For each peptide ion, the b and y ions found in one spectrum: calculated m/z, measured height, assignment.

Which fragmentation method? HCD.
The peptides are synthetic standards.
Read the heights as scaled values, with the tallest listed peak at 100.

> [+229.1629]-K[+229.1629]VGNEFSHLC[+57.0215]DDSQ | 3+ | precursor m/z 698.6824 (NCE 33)
• 147.076 : 26 y1
• 234.108 : 14 y2
• 294.218 : 5 b1++
• 343.752 : 2 b2++
• 349.135 : 1 y3
• 372.263 : 1 b3++
• 429.284 : 5 b4++
• 464.162 : 2 y4
• 493.805 : 21 b5++
• 567.340 : 28 b6++
• 587.428 : 5 b1
• 610.856 : 92 b7++
• 624.193 : 9 y5
• 679.385 : 100 b8++
• 735.927 : 24 b9++
• 737.277 : 2 y6
• 815.942 : 5 b10++
• 873.456 : 6 b11++
• 874.336 : 2 y7
• 930.969 : 13 b12++
• 974.485 : 5 b13++
• 986.604 : 2 b5
• 1133.672 : 2 b6
• 1220.704 : 7 b7

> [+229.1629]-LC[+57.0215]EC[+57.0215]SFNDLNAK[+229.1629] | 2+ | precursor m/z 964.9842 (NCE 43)
• 343.254 : 100 b1
• 376.276 : 90 y1
• 447.313 : 72 y2
• 503.285 : 72 b2
• 561.356 : 39 y3
• 632.328 : 54 b3
• 674.440 : 36 y4
• 789.467 : 8 y5
• 792.358 : 43 b4
• 879.390 : 32 b5
• 903.510 : 9 y6
• 1026.459 : 9 b6
• 1050.578 : 4 y7
• 1137.610 : 4 y8
• 1140.502 : 11 b7
• 1255.528 : 35 b8
• 1368.613 : 3 b9
• 1482.656 : 4 b10

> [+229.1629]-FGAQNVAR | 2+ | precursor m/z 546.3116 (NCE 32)
• 175.119 : 100 y1
• 246.156 : 7 y2
• 345.224 : 6 y3
• 377.239 : 30 b1
• 434.260 : 10 b2
• 459.267 : 6 y4
• 505.297 : 24 b3
• 587.326 : 7 y5
• 633.356 : 35 b4
• 658.363 : 7 y6
• 715.385 : 59 y7
• 747.399 : 91 b5
• 846.467 : 51 b6
• 917.504 : 62 b7

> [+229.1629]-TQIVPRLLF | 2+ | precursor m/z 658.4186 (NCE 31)
• 166.086 : 59 y1
• 279.170 : 11 y2
• 331.218 : 27 b1
• 459.276 : 26 b2
• 462.795 : 61 b6++
• 519.337 : 22 b7++
• 548.355 : 1 y4
• 572.361 : 39 b3
• 575.879 : 79 b8++
• 645.408 : 32 y5
• 671.429 : 100 b4
• 744.477 : 15 y6
• 857.561 : 14 y7
• 985.619 : 25 y8

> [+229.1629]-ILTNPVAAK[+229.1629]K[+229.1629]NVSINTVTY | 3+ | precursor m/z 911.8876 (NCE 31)
• 182.081 : 29 y1
• 283.129 : 79 y2
• 343.254 : 93 b1
• 456.338 : 57 b2
• 557.386 : 36 b3
• 671.429 : 100 b4
• 683.945 : 36 b9++
• 862.574 : 29 b10++
• 867.550 : 14 b6
• 898.538 : 21 y12++
• 919.595 : 36 b11++
• 934.056 : 21 y13++
• 938.587 : 14 b7
• 969.129 : 36 b12++
• 1009.624 : 7 b8
• 1012.645 : 29 b13++
• 1032.117 : 21 y15++
• 1069.187 : 21 b14++
• 1126.209 : 29 b15++
• 1139.662 : 7 y17++
• 1176.733 : 29 b16++
• 1196.204 : 14 y18++
• 1226.267 : 14 b17++

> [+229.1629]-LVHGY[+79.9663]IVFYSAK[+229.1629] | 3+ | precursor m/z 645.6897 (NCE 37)
• 290.194 : 6 b3++
• 318.705 : 20 b4++
• 343.254 : 4 b1
• 376.276 : 14 y1
• 440.220 : 100 b5++
• 442.323 : 7 b2
• 447.313 : 12 y2
• 496.762 : 34 b6++
• 534.345 : 28 y3
• 546.296 : 9 b7++
• 579.382 : 6 b3
• 636.403 : 3 b4
• 697.408 : 20 y4
• 844.477 : 15 y5
• 879.433 : 4 b5
• 943.545 : 3 y6
• 992.517 : 2 b6
• 1091.585 : 2 b7